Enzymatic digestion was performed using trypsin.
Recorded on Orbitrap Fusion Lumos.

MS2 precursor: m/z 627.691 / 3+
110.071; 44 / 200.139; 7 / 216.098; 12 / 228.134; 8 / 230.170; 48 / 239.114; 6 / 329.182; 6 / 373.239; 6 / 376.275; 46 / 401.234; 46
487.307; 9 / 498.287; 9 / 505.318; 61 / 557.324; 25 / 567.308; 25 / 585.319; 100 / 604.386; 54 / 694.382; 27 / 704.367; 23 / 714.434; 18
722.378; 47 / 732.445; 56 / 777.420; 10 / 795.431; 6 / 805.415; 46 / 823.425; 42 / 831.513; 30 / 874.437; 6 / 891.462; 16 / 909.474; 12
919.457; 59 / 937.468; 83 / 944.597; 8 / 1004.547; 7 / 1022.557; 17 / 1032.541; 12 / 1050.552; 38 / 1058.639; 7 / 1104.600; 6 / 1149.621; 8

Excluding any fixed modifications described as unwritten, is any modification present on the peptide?
Yes, it is modified: a TMT 6/10/11-plex tag on the N-terminus and a TMT 6/10/11-plex tag on K13.

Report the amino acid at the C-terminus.
Lysine [K].

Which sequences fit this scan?
1) (tmt)-GNPSHTNLVQVEK(tmt), secure, 99%

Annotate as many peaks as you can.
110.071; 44 [immonium H] / 200.139; 7 [int(NL-28)] / 216.098; 12 [int(TN)] / 228.134; 8 [int(NL)] / 230.170; 48 [intact tag] / 239.114; 6 [int(HT)] / 329.182; 6 [int(TNL)] / 373.239; 6 [a2] / 376.275; 46 [y1] / 401.234; 46 [b2]
487.307; 9 [y2-18] / 498.287; 9 [b3] / 505.318; 61 [y2] / 557.324; 25 [a4] / 567.308; 25 [b4-18] / 585.319; 100 [b4] / 604.386; 54 [y3] / 694.382; 27 [a5] / 704.367; 23 [b5-18] / 714.434; 18 [y4-18]
722.378; 47 [b5] / 732.445; 56 [y4] / 777.420; 10 [?] / 795.431; 6 [a6] / 805.415; 46 [b6-18] / 823.425; 42 [b6] / 831.513; 30 [y5] / 874.437; 6 [?] / 891.462; 16 [?] / 909.474; 12 [a7]
919.457; 59 [b7-18] / 937.468; 83 [b7] / 944.597; 8 [y6] / 1004.547; 7 [?] / 1022.557; 17 [a8] / 1032.541; 12 [b8-18] / 1050.552; 38 [b8] / 1058.639; 7 [y7] / 1104.600; 6 [?] / 1149.621; 8 [b9]

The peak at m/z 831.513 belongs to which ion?
Ion: y5. m/z: 831.513. Corresponds to the last 5 residues (VQVEK), charge 1+.

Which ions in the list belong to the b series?
b2, b3, b4, b5, b6, b7, b8 and b9.